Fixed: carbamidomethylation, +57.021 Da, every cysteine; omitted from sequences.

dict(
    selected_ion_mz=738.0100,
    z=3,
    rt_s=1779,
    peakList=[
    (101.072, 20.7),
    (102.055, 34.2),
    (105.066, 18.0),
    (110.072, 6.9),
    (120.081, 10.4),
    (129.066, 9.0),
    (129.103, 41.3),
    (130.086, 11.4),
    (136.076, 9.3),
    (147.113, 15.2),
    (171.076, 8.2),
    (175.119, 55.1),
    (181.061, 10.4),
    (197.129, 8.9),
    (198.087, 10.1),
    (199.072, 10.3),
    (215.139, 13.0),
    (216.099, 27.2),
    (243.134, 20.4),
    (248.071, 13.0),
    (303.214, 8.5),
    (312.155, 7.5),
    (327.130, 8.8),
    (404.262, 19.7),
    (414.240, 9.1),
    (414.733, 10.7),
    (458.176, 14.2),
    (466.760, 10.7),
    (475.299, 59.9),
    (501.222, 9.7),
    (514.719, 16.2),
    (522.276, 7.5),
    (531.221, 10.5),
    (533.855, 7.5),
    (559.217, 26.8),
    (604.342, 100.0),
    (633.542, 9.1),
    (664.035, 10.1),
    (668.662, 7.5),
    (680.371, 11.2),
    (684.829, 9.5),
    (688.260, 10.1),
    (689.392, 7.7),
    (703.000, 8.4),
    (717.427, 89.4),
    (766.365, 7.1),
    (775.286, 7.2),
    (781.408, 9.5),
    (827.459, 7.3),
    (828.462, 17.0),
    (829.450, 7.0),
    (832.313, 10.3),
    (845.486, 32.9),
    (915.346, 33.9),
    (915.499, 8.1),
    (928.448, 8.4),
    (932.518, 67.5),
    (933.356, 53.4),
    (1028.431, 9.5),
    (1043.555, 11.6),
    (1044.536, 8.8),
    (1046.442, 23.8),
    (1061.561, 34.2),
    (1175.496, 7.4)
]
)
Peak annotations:
175.119  y1 +R
303.214  y2 +K
404.262  y3 +T
475.299  y4 +A
604.342  y5 +E
717.427  y6 +L
845.486  y7 +Q
932.518  y8 +S
466.760  y8²⁺
1061.561  y9 +E
828.462  y7-NH3
414.240  y7-H2O²⁺
414.733  y7-NH3²⁺
915.499  y8-NH3
1043.555  y9-H2O
1044.536  y9-NH3
522.276  y9-H2O²⁺
197.129  int(TL-H2O)
198.087  int(SQ-H2O)
215.139  int(TL)
216.099  int(SQ)
243.134  int(LE)
248.071  int(SC)
101.072  Imm-Q
102.055  Imm-E
Peptide: GSCMVEESGTLESQLEATKR
Conf.: 90%
Error: -3.0 ppm
Explained intensity: 58%
Source protein: Spectrin alpha chain, non-erythrocytic 1 (SPTAN1, Q13813)
Taxon: Homo sapiens
Measured neutral mass: 2211.008 Da
Stretches of unproven order: G1-L11

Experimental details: Sample: Homo sapiens. Sample details: material: peripheral blood mononuclear cells; treatment: inflammatory stimulation plus dexamethasone; extract: nuclear proteins; method: Q Exactive LC-MS/MS. Precursor fragmentation: HCD.